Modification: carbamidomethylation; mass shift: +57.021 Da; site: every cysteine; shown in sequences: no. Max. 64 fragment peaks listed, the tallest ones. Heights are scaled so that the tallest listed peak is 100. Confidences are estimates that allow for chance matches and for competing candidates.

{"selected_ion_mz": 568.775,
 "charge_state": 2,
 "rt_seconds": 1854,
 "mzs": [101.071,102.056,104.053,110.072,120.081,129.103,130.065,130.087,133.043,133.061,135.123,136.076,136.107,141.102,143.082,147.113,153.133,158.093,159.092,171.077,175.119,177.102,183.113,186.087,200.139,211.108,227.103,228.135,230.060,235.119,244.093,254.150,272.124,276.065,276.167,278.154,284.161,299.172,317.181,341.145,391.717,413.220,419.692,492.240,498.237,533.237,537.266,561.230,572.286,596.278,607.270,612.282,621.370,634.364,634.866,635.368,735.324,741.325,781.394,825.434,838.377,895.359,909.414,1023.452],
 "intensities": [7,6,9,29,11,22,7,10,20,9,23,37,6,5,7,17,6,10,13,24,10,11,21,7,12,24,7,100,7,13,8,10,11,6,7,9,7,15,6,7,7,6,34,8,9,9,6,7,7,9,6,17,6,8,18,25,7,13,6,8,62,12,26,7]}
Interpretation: LNAPENGYMK
Posterior probability: 0.99
Modifications: none
Molecular formula: C49H77N13O16S
Calculated mass: 1135.5332 Da
Protein match: Sushi-repeat-containing protein SRPX (Srpx, Q9R0M3)
Residues: 265-274
Observed mass: 1135.535 Da
Residues whose order the peaks leave open: G7-Y8
Ion assignments:
| m/z | ion |
|---|---|
| 228.135 | b2 |
| 838.377 | y7 |
| 136.076 | immonium Y |
| 419.692 | y7++ |
| 909.414 | y8 |
| 211.108 | b2-NH3 |
| 129.103 | y1-H2O |
| 612.282 | y5 |
| 147.113 | y1 |
| 299.172 | b3 |
| 741.325 | y6 |
| 200.139 | a2 |
| 158.093 | int(NA-CO) |
| 130.087 | y1-NH3 |
| 104.053 | immonium M |
| 498.237 | y4 |
| 278.154 | y2 |
| 244.093 | int(EN) |
| 186.087 | int(NA) |
| 1023.452 | y9 |
| 341.145 | int(PEN) |
| 227.103 | int(PE) |
| 561.230 | int(PENGY) |
| 102.056 | immonium E |

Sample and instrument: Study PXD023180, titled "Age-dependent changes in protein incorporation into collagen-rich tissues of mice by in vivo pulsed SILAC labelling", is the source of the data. Sample organism: Mus musculus. The sample: treatment: pulsed SILAC heavy lysine diet. The protease used was trypsin. Peptides were fragmented with HCD.